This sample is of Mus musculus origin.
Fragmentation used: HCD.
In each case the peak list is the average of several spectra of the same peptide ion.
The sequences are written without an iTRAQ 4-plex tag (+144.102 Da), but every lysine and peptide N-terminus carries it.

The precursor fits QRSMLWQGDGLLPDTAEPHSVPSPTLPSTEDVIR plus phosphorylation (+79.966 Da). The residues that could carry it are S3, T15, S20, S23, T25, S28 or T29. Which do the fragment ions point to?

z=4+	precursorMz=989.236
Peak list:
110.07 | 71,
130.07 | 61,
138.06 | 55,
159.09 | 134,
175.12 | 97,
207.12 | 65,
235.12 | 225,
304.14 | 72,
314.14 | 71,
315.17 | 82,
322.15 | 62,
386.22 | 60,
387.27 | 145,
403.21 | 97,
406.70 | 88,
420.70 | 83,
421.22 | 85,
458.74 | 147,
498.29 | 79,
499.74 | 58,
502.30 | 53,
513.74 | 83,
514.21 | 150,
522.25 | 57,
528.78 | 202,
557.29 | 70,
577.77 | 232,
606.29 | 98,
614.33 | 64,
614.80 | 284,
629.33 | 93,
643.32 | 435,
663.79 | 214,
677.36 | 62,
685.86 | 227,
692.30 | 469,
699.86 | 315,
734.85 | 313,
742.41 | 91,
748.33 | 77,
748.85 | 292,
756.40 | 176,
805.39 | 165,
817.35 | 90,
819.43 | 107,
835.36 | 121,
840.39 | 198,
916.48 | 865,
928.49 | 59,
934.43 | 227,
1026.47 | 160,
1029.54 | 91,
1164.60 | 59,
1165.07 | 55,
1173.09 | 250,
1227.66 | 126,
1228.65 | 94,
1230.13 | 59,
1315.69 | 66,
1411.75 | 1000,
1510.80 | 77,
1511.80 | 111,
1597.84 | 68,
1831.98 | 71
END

b10(2+) at 692.30, b11(2+) at 748.85 and y22(2+) at 1173.09: consistent with S3, not with T15. Putting the modification on S3 matches b10(2+) at 692.30, b11(2+) at 748.85 and y22(2+) at 1173.09; putting it on S20 does not. The signal assigned to b10(2+) at 692.30, b11(2+) at 748.85 and y13 at 1411.75 is compatible with S3 and not with S23. The site is S3, and the peptide is written QRS[Phospho]MLWQGDGLLPDTAEPHSVPSPTLPSTEDVIR.

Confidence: 98%
Fragment assignments: {"imm. H": 110.07, "imm. W": 159.09, "y1": 175.12, "internal PH-CO": 207.12, "internal PH": 235.12, "internal PHS-H2O": 304.14, "internal PDT": 314.14, "b4-H3PO4(2+)": 315.17, "internal PHS": 322.15, "y3": 387.27, "b5(2+)": 420.70, "internal PHSV": 421.22, "y8(2+)": 458.74, "b3-H3PO4": 498.29, "y4": 502.30, "b6(2+)": 513.74, "internal PDTAE": 514.21, "b7-H3PO4(2+)": 528.78, "b8-H3PO4(2+)": 557.29, "b7(2+)": 577.77, "y11(2+)": 614.33, "b9-H3PO4(2+)": 614.80, "b4-H3PO4": 629.33, "b10-H3PO4(2+)": 643.32, "b9(2+)": 663.79, "b10(2+)": 692.30, "b11-H3PO4(2+)": 699.86, "b5-H3PO4": 742.41, "b11(2+)": 748.85, "b12-H3PO4(2+)": 756.40, "b12(2+)": 805.39, "y7": 819.43, "b5": 840.39, "y8": 916.48, "b6-H3PO4": 928.49, "b6": 1026.47, "y22(2+)": 1173.09, "y11": 1227.66, "y11 13C": 1228.65, "y13": 1411.75, "b12-H3PO4": 1511.80, "y15": 1597.84}